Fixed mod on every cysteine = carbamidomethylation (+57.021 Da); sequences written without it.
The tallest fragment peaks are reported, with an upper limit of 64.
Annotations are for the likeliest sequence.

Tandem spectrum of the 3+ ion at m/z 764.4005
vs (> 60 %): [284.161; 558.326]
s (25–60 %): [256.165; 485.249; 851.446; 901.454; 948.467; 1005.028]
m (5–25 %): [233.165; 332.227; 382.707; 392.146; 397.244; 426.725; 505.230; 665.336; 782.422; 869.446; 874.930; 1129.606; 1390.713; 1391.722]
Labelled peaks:
256.165  a3
284.161  b3
332.227  y3
392.146  internal-FED
397.244  b4
505.230  internal-LFED
558.326  y5
901.454  b8
1390.713  b12
1391.722  b12 13C
Peptide call: [+42.0106]-AGILFEDIFDVKDIDPEGKK
Confidence in the match: 0.90
Modified residues: acetylation on the N-terminus; Theoretical neutral mass: 2290.1733 Da; Precursor error: +2.8 ppm; Matched intensity: 56%; From protein: DNA-directed RNA polymerases I, II, and III subunit RPABC3 (POLR2H, P52434); Organism: Homo sapiens; Measured neutral mass: 2290.180 Da

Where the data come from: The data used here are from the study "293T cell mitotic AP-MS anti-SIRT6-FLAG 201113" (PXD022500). The sample originates from Homo sapiens. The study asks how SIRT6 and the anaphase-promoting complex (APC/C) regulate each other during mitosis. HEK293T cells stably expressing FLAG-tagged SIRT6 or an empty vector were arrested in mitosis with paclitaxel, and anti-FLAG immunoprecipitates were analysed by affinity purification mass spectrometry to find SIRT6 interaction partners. Experimental condition: strain: HEK293T; material: cells; treatment: paclitaxel (mitotic arrest); time: mitosis; medium: DMEM with 10% fetal bovine serum; extract: anti-FLAG immunoprecipitation, in-gel digest. Proteins were digested with trypsin. The peptide ions were fragmented by HCD; the mass spectrometer was Q Exactive HF.